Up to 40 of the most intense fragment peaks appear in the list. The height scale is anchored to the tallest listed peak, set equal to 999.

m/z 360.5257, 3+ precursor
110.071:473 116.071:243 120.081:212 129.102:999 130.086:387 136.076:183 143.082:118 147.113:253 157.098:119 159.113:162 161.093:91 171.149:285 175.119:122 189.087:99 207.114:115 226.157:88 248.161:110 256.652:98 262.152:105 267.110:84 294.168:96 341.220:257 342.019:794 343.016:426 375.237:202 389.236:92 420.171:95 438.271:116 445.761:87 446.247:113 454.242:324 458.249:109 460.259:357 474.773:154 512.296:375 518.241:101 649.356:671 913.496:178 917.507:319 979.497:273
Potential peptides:
- STLEHHLSR, confident, 99%
Elemental formula: C45H74N16O15 | Precursor mass error: +3.1 ppm | Cleavages seen: 6 of 8 | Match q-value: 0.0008 | Protein match: BOS complex subunit NCLN (NCLN, Q969V3) | Protein's organism: Homo sapiens | Residues whose order the peaks leave open: S1-T2, L3-E4
Interpreted peaks:
110.071 473 imm. H
116.071 243 unknown
120.081 212 unknown
129.102 999 unknown
130.086 387 unknown
136.076 183 unknown
143.082 118 unknown
147.113 253 unknown
157.098 119 unknown
159.113 162 unknown
161.093 91 a2
171.149 285 unknown
175.119 122 y1
189.087 99 b2
207.114 115 unknown
226.157 88 unknown
248.161 110 unknown
256.652 98 y4^2+
262.152 105 y2
267.110 84 unknown
294.168 96 unknown
341.220 257 unknown
342.019 794 unknown
343.016 426 unknown
375.237 202 y3
389.236 92 unknown
420.171 95 unknown
438.271 116 unknown
445.761 87 unknown
446.247 113 y7^2+
454.242 324 unknown
458.249 109 unknown
460.259 357 unknown
474.773 154 unknown
512.296 375 y4
518.241 101 unknown
649.356 671 y5
913.496 178 unknown
917.507 319 unknown
979.497 273 unknown

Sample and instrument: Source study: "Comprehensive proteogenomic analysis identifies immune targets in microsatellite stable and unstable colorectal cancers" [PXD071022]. The sample originates from Homo sapiens. Sample conditions: material: primary tumor tissue (colon); clinical group: colorectal adenocarcinoma; extract: HLA class I peptides (W6/32 immunoprecipitation). Protease treatment was omitted before the peptides were measured. Acquired on Orbitrap Ascend.